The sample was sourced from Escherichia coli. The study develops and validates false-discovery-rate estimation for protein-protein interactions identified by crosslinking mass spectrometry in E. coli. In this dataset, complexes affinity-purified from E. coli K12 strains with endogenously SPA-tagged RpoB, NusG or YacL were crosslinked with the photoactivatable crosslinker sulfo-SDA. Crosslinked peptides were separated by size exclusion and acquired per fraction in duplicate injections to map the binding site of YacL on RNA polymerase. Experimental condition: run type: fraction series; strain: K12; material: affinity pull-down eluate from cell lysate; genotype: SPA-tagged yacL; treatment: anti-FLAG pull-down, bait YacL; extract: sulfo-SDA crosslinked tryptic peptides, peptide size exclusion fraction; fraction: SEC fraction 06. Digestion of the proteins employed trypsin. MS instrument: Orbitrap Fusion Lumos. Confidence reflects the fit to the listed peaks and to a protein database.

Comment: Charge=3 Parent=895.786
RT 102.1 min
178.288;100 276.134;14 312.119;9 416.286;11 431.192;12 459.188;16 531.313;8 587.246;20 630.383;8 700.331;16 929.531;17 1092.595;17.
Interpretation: [-17.0265]-QAEFQILYGEGINFYGELVDLGVK - 0.90
PTMs: cyclisation to pyroglutamate on the N-terminus | Intensity explained: 59% | From protein: Protein RecA (recA, P0A7G8) | Taxon: Escherichia coli | Residues whose order the peaks leave open: Q1-E3, L7-F14, G16-L18, L21-K24
Identified fragments: 416.29 y4 | 531.31 y5 | 630.38 y6 | 929.53 y9 | 1092.60 y10 | 312.12 b3 | 459.19 b4 | 587.25 b5 | 700.33 b6 | 431.19 a4 | 276.13 FQ internal